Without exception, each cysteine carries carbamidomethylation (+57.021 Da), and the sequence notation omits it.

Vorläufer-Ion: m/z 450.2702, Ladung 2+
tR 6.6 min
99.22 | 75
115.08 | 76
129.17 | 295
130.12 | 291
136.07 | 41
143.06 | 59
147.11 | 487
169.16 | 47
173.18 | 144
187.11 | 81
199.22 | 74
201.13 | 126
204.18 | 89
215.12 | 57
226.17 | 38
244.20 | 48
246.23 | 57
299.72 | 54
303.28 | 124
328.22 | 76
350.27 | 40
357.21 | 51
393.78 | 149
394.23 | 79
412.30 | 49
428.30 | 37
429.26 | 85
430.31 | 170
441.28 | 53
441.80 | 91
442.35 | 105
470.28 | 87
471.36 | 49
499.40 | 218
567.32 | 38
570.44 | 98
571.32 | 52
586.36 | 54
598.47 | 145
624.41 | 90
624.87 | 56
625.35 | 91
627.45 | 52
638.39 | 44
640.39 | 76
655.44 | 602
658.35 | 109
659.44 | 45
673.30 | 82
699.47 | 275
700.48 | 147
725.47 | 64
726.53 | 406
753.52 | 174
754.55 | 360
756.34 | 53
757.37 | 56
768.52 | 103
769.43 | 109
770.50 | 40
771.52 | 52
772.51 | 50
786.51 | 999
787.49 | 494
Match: ISLRPGEK
Confidence: confident, 99%
Calculated monoisotopic mass: 898.5236 Da
Precursor mass error: +2.5 ppm
Matched intensity: 49%
Bonds covered: 7 of 7
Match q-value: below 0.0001
Source protein: Polysaccharide biosynthesis protein CapD (Nmar_0146, A9A1S5)
Protein positions: 251-258
Taxon: Nitrosopumilus maritimus
Observed mass: 898.526 Da
Stretches of unproven order: none
Peak assignments: 786.51 is y7, 787.49 is y7 M+1, 147.11 is y1, 129.17 is y1-18, 699.47 is y6, 753.52 is b7, 430.31 is y4, 393.78 is y7^2, 700.48 is y6 M+1, 173.18 is a2, 201.13 is b2, 769.43 is y7-17, 768.52 is y7-18, 624.41 is b6, 470.28 is b4, 725.47 is a7, 586.36 is y5, 441.28 is precursor-18^2, 412.30 is y4-18, 350.27 is y6^2, 770.50 is y7-17 M+1, 567.32 is b5

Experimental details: Biological source: Nitrosopumilus maritimus SCM1. Experimental condition: strain: SCM1; material: whole cells; medium: trace metal clean medium with 1 mM ammonia. The digesting enzyme was trypsin. Recorded on Orbitrap Fusion. Expect fragment mass errors of up to 0.5 m/z.